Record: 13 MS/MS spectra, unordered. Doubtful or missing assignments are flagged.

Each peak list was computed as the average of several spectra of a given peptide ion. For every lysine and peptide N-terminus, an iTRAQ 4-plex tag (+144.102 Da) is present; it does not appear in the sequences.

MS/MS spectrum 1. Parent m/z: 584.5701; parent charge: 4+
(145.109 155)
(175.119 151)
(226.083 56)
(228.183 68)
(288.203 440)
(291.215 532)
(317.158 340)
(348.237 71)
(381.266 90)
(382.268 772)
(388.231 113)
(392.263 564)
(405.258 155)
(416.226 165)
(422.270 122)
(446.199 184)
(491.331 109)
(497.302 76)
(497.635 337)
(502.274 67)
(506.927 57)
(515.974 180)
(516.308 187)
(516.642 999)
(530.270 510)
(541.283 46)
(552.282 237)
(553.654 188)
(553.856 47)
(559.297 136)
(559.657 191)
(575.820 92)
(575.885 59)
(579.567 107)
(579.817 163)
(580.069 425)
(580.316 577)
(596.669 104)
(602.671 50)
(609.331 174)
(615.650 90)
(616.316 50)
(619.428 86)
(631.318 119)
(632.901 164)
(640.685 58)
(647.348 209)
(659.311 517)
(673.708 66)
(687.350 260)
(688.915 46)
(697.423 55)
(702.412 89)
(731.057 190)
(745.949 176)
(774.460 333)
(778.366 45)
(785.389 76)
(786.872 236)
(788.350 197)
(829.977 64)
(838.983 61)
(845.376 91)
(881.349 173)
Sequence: GDVNEEGPENKDKVTK, 0.99
Mods: only the fixed ones
Formula: C88[13C]12H167N25[15N]4O34
Bond coverage: 13 of 15
Assignments:
cleaved tag	145.109
y1	291.215
b2	317.158
y4++	382.268
a3	388.231
y2	392.263
b3	416.226
y7+++	422.270
y3	491.331
y9+++	497.635
a4	502.274
y10+++	516.642
b4	530.270
y11+++	559.657
y6++	575.885
parent-H2O++++	580.069
parent-NH3++++	580.316
y12+++	602.671
b13+++	615.650
a5	631.318
y7++	632.901
y13+++	640.685
b5	659.311
y14+++	673.708
y8-NH3++	688.915
y8++	697.423
y9++	745.949
y10++	774.460
b12-NH3++	778.366
b12++	786.872
b6	788.350
y11-H2O++	829.977
y11++	838.983
b7	845.376

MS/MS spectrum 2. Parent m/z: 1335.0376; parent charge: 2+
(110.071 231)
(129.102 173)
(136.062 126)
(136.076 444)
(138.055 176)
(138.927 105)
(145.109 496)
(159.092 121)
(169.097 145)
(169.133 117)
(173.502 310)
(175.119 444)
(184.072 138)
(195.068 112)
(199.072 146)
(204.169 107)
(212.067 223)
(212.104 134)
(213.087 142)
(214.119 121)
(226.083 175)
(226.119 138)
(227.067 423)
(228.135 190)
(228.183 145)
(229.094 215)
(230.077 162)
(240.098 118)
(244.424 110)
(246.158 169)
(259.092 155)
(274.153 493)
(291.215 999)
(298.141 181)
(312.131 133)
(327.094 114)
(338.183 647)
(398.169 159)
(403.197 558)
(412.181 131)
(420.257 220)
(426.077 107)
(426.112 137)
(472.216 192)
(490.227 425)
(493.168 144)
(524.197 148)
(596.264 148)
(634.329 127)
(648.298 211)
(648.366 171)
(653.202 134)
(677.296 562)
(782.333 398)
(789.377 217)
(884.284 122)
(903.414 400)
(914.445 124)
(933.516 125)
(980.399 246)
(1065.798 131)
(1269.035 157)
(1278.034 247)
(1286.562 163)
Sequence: EESGEINNESMNLES[Phospho]GEEEYR, 0.65; or EESGEINNES[Phospho]MNLESGEEEYR, 0.35
Assignments, taking the likeliest candidate:
imm(Y)	136.076
cleaved tag	145.109
y1	175.119
a1	246.158
b1	274.153
y2	338.183
b2	403.197
b3-H2O	472.216
b3	490.227
y4	596.264
y6	782.333
b6	789.377
b7	903.414
y8-H3PO4	980.399

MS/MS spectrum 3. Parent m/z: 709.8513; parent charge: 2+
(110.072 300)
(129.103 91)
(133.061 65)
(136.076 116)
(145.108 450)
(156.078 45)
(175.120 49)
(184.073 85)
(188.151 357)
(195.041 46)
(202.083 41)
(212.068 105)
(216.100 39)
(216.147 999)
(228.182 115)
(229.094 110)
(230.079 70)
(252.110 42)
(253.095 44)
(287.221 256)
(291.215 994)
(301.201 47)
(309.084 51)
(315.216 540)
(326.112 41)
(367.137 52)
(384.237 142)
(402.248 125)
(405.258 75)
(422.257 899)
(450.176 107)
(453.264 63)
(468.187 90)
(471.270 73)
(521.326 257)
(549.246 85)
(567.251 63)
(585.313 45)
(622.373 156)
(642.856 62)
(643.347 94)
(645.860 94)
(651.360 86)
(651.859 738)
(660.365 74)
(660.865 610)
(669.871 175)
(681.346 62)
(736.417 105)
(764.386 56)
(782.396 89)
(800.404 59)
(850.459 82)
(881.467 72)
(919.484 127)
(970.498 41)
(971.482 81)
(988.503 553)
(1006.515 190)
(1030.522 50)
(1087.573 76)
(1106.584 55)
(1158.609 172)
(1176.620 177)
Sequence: AVSS[Phospho]NNTVMK, 0.98
Mods: phosphorylation on S4
Formula: C50[13C]6H100N15[15N]2O21PS
Bond coverage: 9 of 9
Assignments:
cleaved tag	145.108
a1	188.151
internal NT	216.100
b1	216.147
internal NN	229.094
a2	287.221
y1	291.215
b2	315.216
b3-H2O	384.237
b3	402.248
y2	422.257
b4-H3PO4	471.270
y3	521.326
b5-H3PO4	585.313
y4	622.373
parent-H3PO4++	660.865
y5	736.417
b7-H3PO4	800.404
y6	850.459
y7-H3PO4	919.484
y8-H3PO4	1006.515
b9-H3PO4	1030.522

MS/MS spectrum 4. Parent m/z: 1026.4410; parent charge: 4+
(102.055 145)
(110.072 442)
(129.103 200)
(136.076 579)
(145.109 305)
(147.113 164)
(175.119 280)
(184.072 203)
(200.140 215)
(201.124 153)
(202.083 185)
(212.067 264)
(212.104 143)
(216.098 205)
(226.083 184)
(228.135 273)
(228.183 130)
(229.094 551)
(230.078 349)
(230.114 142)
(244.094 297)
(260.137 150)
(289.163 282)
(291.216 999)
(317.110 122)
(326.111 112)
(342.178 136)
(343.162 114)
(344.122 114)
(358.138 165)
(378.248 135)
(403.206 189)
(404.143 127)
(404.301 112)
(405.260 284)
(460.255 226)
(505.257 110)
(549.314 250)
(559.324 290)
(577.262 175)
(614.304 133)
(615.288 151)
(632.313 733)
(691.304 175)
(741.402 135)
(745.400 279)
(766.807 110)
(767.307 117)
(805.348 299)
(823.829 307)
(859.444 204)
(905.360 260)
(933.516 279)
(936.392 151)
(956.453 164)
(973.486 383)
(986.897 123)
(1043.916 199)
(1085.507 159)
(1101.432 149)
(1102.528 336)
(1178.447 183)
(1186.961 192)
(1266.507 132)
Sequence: DSTENNMNTDEHNYYNNGNISSNDLENNIQTNNR, 0.99
Mods: only the fixed ones
Formula: C160[13C]3H248N53[15N]O69S
Bond coverage: 19 of 33
Assignments:
imm(E)	102.055
imm(H)	110.072
imm(Y)	136.076
cleaved tag	145.109
y1	175.119
internal SN-H2O	184.072
internal NI-CO	200.140
internal IS	201.124
internal SN	202.083
internal QT-H2O	212.104
internal NT	216.098
internal EN-H2O	226.083
internal NI	228.135
internal NN	229.094
internal ND	230.078
internal QT	230.114
internal EN	244.094
b1	260.137
y2	289.163
internal SND	317.110
internal NNI	342.178
internal NDL	343.162
internal ENN	358.138
y3	403.206
internal SSND	404.143
b4	577.262
y5-H2O	614.304
y5-NH3	615.288
y5	632.313
b5	691.304
y6	745.400
b12++	766.807
b12++ M+1	767.307
b6	805.348
b13++	823.829
y7	859.444
b14++	905.360
b7	936.392
y8-NH3	956.453
y8	973.486
b15++	986.897
b16++	1043.916
y9-NH3	1085.507
y9	1102.528
b10	1266.507

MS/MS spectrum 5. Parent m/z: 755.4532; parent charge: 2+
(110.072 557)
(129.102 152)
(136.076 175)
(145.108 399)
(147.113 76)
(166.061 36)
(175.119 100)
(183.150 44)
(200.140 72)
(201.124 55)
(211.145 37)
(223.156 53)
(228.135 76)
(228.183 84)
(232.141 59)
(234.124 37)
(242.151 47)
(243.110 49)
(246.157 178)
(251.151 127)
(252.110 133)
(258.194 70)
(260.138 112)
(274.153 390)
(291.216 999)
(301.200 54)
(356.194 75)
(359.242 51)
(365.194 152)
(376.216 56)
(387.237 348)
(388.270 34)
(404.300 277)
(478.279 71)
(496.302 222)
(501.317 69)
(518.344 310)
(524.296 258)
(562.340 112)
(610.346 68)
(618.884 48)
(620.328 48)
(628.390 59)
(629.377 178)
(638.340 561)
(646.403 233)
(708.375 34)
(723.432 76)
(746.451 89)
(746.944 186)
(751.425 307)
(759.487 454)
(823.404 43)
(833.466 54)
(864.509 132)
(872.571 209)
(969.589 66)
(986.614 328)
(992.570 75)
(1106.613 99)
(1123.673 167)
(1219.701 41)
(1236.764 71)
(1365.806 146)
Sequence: ELHNILQNIK, 0.99
Mods: only the fixed ones
Formula: C62[13C]6H116N18[15N]2O18
Bond coverage: 9 of 9
Assignments:
imm(H)	110.072
cleaved tag	145.108
internal NI-CO	200.140
internal LH-CO	223.156
internal NI	228.135
internal LQ	242.151
internal QN	243.110
a1	246.157
internal LH	251.151
internal HN	252.110
b1	274.153
y1	291.216
internal LQN	356.194
a2	359.242
internal LHN	365.194
b5++	376.216
b2	387.237
y2	404.300
internal LHNI	478.279
a3	496.302
y3-NH3	501.317
y3	518.344
b3	524.296
y8++	562.340
b9++	610.346
y9++	618.884
b4-H2O	620.328
y4-H2O	628.390
y4-NH3	629.377
b4	638.340
y4	646.403
a5	723.432
parent-H2O++	746.451
parent-NH3++	746.944
b5	751.425
y5	759.487
b6	864.509
y6	872.571
y7-NH3	969.589
y7	986.614
b7	992.570
b8	1106.613
y8	1123.673
b9	1219.701
y9	1236.764

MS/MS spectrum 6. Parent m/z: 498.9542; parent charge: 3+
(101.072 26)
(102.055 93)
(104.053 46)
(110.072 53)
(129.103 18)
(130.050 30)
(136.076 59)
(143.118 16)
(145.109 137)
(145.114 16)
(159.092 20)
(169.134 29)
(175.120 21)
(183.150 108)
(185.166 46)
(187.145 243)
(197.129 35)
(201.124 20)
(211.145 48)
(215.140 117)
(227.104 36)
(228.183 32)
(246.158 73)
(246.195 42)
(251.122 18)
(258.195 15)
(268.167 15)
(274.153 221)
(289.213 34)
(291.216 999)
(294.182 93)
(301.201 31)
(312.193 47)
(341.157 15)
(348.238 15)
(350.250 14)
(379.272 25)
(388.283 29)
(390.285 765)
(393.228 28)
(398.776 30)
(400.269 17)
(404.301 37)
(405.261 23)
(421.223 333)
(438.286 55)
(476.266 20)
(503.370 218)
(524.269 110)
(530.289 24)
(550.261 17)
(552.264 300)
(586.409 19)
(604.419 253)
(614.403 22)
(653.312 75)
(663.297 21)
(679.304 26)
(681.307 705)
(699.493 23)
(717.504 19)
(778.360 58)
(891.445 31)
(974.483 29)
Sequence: EFMEPLTLVK, 0.99
Mods: only the fixed ones
Formula: C64[13C]6H115N13[15N]2O18S
Bond coverage: 9 of 9
Assignments:
imm(E)	102.055
imm(M)	104.053
cleaved tag	145.109
internal PL-CO	183.150
internal LT-CO	187.145
internal LT-H2O	197.129
internal PL	211.145
internal LT	215.140
internal EP	227.104
a1	246.158
b1	274.153
y1	291.216
internal PLT-H2O	294.182
internal PLT	312.193
y5-H2O++	350.250
y2	390.285
a2	393.228
y6-H2O++	398.776
b2	421.223
y3	503.370
a3	524.269
b3	552.264
y4-H2O	586.409
y4	604.419
a4	653.312
b4-H2O	663.297
b4	681.307
y5-H2O	699.493
y5	717.504
b5	778.360
b6	891.445
b7-H2O	974.483

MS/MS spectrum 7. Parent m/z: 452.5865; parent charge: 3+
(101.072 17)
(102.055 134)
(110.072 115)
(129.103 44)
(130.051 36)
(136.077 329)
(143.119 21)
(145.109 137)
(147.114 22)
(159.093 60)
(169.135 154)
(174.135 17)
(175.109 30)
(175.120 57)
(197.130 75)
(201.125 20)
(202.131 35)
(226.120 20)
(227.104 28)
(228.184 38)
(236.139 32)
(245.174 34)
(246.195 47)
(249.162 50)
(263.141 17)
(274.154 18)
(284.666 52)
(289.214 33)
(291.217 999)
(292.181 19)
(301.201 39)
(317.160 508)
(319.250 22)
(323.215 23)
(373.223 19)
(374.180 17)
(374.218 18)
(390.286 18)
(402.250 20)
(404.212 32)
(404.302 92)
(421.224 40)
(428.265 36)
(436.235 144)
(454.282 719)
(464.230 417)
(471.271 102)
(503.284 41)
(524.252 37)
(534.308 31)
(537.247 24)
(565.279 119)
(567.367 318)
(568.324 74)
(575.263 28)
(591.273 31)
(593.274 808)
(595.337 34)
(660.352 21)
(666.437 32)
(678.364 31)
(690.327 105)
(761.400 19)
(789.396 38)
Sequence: GDFEPVLYK, 0.99
Mods: only the fixed ones
Formula: C59[13C]6H98N12[15N]2O17
Bond coverage: 8 of 8
Assignments:
imm(E)	102.055
imm(Y)	136.077
cleaved tag	145.109
internal PV-CO	169.135
a1	174.135
internal PV	197.130
b1	202.131
internal EP	227.104
y1	291.217
b2	317.160
internal FEP	374.180
a3	436.235
y2	454.282
b3	464.230
a4	565.279
y3	567.367
b4-H2O	575.263
b4	593.274
y4	666.437
b5	690.327
a6	761.400
b6	789.396

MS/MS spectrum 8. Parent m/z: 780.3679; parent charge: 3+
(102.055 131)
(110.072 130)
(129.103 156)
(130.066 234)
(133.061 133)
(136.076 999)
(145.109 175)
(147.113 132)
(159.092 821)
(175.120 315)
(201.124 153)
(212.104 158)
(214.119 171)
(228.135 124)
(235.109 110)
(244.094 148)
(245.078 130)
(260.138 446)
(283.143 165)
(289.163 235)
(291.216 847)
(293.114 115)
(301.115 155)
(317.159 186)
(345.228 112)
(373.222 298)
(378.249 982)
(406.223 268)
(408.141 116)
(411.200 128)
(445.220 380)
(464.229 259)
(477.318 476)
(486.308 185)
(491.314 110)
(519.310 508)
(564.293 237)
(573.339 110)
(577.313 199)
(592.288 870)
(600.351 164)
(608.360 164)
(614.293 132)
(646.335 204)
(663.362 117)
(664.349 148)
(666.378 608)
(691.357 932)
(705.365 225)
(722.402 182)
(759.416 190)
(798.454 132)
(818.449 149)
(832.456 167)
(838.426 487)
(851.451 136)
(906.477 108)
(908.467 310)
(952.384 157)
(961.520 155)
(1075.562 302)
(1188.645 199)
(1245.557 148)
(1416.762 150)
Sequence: GDQFVFYEDWGENMVSK, 0.99
Mods: only the fixed ones
Formula: C101[13C]6H151N23[15N]2O32S
Bond coverage: 13 of 16
Assignments:
imm(E)	102.055
imm(Y)	136.076
cleaved tag	145.109
imm(W)	159.092
internal DQ	244.094
internal ED	245.078
a2	289.163
y1	291.216
internal YE	293.114
internal GEN	301.115
b2	317.159
y2	378.249
internal YED	408.141
b3	445.220
y3	477.318
a4	564.293
b4	592.288
y4	608.360
a5	663.362
b5	691.357
y5	722.402
b6	838.426
y6	851.451
y7	908.467
b9	1245.557

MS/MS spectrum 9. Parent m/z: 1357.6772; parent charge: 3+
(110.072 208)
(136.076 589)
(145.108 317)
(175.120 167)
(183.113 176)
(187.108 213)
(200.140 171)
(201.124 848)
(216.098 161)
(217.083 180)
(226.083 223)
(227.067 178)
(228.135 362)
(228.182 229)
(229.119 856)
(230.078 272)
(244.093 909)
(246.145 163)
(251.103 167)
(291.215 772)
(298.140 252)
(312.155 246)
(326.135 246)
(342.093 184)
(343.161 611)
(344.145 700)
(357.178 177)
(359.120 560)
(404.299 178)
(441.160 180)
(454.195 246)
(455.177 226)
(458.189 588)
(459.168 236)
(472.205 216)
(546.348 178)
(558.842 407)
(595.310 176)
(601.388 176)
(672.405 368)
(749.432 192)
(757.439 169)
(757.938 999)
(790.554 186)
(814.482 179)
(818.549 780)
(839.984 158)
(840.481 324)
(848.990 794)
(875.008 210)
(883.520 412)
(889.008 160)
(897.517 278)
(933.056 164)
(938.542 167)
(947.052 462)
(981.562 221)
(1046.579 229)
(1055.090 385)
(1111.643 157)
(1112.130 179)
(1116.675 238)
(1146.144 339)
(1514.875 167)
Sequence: EKKPSNINGNIS[Phospho]PVSELSYVDQDVQDIDLDNL, 0.90
Mods: phosphorylation on S12
Formula: C164[13C]9H281N43[15N]3O64P
Bond coverage: 7 of 31
Assignments:
imm(Y)	136.076
cleaved tag	145.108
internal LS-H2O	183.113
internal VS	187.108
internal LS	201.124
internal DQ-CO	216.098
internal SE	217.083
y2-H2O	228.135
y2-NH3	229.119
internal DN	230.078
internal DQ	244.093
y2	246.145
internal SY	251.103
y3-H2O	343.161
y3-NH3	344.145
internal QDI	357.178
internal DQD	359.120
internal VDQD	458.189
internal QDID	472.205
b2	546.348
b6++	558.842
b8++	672.405
b10++	757.938
a3	790.554
b11++	814.482
b3	818.549
b12-H3PO4++	848.990
b13-H3PO4++	897.517
b14-H3PO4++	947.052
b16-H3PO4++	1055.090
b6	1116.675
b10	1514.875

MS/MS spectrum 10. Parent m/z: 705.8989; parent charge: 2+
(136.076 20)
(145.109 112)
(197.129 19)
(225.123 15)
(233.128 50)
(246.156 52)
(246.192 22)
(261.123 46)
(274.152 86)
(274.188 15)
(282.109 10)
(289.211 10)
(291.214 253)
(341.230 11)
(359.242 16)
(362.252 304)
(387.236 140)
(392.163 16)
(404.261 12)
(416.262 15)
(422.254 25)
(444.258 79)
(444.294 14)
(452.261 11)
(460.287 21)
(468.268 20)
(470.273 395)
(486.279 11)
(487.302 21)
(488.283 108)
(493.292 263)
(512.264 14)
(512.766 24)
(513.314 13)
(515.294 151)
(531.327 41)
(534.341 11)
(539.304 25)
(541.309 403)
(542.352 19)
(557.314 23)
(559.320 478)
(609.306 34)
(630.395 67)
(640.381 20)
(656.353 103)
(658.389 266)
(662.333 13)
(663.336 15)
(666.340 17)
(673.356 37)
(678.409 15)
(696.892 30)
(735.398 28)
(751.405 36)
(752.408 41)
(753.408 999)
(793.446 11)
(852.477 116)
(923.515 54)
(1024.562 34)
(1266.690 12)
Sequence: ELTAVPYMAK, 0.99
Mods: only the fixed ones
Formula: C59[13C]6H107N13[15N]2O17S
Bond coverage: 9 of 9
Assignments:
imm(Y)	136.076
cleaved tag	145.109
internal VP	197.129
internal PY-CO	233.128
a1	246.156
internal PY	261.123
b1	274.152
y1-NH3	274.188
y1	291.214
a2	359.242
y2	362.252
b2	387.236
internal PYM	392.163
a3	460.287
b3-H2O	470.273
b3	488.283
y3	493.292
a4	531.327
b4-H2O	541.309
b4	559.320
a5	630.395
b5-H2O	640.381
y4	656.353
b5	658.389
parent-H2O++	696.892
y5	753.408
y6	852.477
y7	923.515
y8	1024.562

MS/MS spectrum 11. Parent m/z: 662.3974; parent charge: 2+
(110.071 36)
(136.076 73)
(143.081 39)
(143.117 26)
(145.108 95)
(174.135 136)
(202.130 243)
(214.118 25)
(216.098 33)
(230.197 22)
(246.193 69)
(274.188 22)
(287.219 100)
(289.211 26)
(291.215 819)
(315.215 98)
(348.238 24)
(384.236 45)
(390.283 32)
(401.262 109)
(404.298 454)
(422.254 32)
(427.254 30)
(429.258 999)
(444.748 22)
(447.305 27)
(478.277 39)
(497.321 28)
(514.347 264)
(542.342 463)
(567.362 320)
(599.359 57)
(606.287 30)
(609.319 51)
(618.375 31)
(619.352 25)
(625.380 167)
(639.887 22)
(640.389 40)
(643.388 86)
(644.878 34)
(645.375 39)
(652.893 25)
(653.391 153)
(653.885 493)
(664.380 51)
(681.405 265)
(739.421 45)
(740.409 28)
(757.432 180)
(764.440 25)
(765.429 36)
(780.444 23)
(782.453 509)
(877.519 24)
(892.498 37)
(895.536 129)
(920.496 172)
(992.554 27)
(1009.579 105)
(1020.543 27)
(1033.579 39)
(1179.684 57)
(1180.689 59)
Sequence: GINITNYIK, 0.99
Mods: only the fixed ones
Formula: C55[13C]6H102N14[15N]2O16
Bond coverage: 8 of 8
Assignments:
imm(Y)	136.076
cleaved tag	145.108
a1	174.135
b1	202.130
internal TN	216.098
y1-NH3	274.188
a2	287.219
y1	291.215
b2	315.215
a3	401.262
y2	404.298
b3	429.258
a4	514.347
b4	542.342
y3	567.362
b5-H2O	625.380
b5	643.388
parent-H2O++	653.391
parent-NH3++	653.885
y4-NH3	664.380
y4	681.405
b6-H2O	739.421
b6-NH3	740.409
b6	757.432
y5-H2O	764.440
y5-NH3	765.429
y5	782.453
y6-H2O	877.519
a7	892.498
y6	895.536
b7	920.496
y7-NH3	992.554
y7	1009.579
b8	1033.579

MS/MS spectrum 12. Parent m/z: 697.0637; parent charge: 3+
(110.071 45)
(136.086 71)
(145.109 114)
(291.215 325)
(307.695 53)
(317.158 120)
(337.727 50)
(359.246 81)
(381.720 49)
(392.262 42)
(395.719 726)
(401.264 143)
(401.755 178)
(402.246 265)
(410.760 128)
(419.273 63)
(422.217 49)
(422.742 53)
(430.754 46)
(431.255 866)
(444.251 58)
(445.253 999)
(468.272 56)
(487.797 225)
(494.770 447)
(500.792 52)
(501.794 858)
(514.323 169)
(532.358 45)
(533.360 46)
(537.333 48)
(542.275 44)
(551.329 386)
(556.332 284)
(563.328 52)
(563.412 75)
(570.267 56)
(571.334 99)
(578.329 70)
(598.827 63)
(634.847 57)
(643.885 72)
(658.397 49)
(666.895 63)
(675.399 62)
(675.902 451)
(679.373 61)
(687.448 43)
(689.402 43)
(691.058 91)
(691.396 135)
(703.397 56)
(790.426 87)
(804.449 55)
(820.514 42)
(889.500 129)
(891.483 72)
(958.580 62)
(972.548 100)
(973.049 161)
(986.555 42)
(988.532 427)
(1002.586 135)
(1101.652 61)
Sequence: GDKSNVLVPSTFHQK, 0.99
Mods: only the fixed ones
Formula: C85[13C]9H153N24[15N]3O26
Bond coverage: 11 of 14
Assignments:
imm(H)	110.071
cleaved tag	145.109
y1	291.215
b2	317.158
b5++	395.719
y2-H2O	401.264
y2-NH3	402.246
y2	419.273
b6++	445.253
y7++	494.770
b7++	501.794
b8++	551.329
y3	556.332
internal PSTFH	570.267
parent-H2O+++	691.058
parent-H2O+++ M+1	691.396
y4	703.397
b5	790.426
y5	804.449
b6	889.500
y6	891.483
y7	988.532
b7	1002.586
b8	1101.652

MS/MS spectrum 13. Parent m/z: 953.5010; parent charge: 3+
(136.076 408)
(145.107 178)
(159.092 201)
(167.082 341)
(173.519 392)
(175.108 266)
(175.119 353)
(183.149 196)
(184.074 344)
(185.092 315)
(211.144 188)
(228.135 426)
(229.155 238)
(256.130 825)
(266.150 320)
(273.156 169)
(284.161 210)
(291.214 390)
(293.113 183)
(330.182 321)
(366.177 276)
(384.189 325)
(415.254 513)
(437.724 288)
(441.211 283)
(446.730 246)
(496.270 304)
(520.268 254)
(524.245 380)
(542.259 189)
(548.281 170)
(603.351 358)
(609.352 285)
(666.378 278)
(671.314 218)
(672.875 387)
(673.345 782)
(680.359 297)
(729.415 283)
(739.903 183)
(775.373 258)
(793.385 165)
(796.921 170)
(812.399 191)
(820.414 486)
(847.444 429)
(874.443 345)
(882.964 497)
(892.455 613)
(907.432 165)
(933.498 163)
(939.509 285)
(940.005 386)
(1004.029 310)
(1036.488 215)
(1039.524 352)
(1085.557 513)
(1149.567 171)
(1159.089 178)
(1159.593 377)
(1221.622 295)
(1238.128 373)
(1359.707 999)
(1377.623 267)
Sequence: FSPESTVFLSFIPILSHYTPFER, 0.90
Mods: only the fixed ones
Formula: C135[13C]3H200N29[15N]O36
Bond coverage: 9 of 22
Assignments:
imm(Y)	136.076
cleaved tag	145.107
y1	175.119
y4	548.281
y11++	680.359
b6-H2O	775.373
b6	793.385
y6	812.399
b7-H2O	874.443
b7	892.455
y8	1036.488
b8	1039.524
y9	1149.567
b10-H2O	1221.622
y11	1359.707

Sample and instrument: The analysed material came from Plasmodium falciparum. Fragmented using HCD.